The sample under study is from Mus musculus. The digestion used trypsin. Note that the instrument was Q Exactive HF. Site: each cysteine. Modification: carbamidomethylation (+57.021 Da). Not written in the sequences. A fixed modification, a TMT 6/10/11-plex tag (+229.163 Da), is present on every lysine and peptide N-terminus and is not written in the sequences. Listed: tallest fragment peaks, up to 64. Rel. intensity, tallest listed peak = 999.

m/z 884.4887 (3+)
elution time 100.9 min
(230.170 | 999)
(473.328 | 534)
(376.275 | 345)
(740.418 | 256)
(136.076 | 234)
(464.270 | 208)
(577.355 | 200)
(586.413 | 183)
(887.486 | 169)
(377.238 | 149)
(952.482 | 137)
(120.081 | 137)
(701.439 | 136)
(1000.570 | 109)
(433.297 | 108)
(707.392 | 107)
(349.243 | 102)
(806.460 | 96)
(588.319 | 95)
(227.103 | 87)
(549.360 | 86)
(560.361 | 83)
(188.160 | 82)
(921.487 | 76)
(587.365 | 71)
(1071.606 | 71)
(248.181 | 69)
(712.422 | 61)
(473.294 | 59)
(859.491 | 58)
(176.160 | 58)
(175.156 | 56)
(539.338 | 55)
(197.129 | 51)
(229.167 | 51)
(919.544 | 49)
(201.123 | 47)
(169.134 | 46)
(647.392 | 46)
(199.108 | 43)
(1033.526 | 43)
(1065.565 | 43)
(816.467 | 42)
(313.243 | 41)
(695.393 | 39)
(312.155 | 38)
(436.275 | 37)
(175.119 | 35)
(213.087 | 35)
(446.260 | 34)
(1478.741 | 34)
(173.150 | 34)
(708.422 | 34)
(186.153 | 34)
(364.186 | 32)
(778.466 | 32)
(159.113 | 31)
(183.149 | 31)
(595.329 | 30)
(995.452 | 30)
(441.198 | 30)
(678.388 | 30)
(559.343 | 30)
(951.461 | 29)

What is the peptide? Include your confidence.
FSLYFLAYEDKN[Deamidated]DIPK
Chance of being right: 0.99
Next best: nothing close

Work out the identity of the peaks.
{"230.170": "intact tag", "473.328": "y2", "376.275": "y1", "740.418": "b4", "136.076": "Imm-Y", "464.270": "b2", "577.355": "b3", "586.413": "y3", "887.486": "b5", "377.238": "b1", "120.081": "Imm-F", "701.439": "y4", "1000.570": "b6", "349.243": "a1", "588.319": "DKN[Deamidated] internal", "549.360": "a3", "587.365": "y6^2+", "1071.606": "b7", "712.422": "a4", "473.294": "DK internal", "859.491": "a5", "201.123": "SL internal", "1033.526": "b13^2+", "816.467": "y5", "436.275": "a2", "446.260": "b2-H2O", "1478.741": "b10", "364.186": "SLY internal", "441.198": "N[Deamidated]DIP internal", "559.343": "b3-H2O"}

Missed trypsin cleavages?
Missed after K11; count 1.

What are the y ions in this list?
y1, y2, y3, y4, y5 and y6.

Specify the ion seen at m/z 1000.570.
The ion b6 gives the peak at m/z 1000.570; it corresponds to the first 6 residues (FSLYFL), charge 1+.

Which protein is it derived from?
Lactoylglutathione lyase (Glo1, Q9CPU0), residues 68 to 83.